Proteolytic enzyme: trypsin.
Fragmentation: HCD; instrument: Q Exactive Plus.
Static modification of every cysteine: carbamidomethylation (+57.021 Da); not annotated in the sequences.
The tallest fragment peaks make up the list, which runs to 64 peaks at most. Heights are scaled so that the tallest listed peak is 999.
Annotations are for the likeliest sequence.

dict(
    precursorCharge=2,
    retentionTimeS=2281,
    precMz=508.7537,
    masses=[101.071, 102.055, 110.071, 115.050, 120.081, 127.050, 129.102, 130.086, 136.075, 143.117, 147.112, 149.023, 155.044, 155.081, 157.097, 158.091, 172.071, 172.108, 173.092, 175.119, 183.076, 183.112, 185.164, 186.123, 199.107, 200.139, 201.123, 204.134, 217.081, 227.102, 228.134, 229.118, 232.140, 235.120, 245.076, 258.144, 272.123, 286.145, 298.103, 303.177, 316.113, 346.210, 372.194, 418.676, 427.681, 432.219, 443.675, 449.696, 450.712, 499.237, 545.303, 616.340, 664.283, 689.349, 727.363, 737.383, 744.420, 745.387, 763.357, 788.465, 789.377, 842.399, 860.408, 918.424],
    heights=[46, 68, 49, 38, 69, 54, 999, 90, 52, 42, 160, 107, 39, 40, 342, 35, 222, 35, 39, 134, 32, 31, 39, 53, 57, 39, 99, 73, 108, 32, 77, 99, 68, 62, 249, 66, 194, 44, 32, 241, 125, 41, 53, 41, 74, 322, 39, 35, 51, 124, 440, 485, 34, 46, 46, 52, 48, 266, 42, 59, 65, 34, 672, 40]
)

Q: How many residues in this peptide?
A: Its length is 10 residues.

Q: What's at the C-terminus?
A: R (arginine).

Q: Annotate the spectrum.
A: 102.055 = imm(E), 129.102 = a2+, 157.097 = b2+, 158.091 = y1-NH3+, 175.119 = y1+, 217.081 = int DE-CO, 232.140 = y2+, 245.076 = int DE, 272.123 = b3+, 298.103 = int DEA-H2O, 303.177 = y3+, 316.113 = int DEA, 432.219 = y4+, 545.303 = y5+, 616.340 = y6+, 745.387 = y7+, 860.408 = y8+

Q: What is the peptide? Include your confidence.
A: GVDEALEAGR
Probability correct: 99%

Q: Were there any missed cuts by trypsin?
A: No, none.

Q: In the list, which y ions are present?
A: y1, y2, y3, y4, y5, y6, y7 and y8.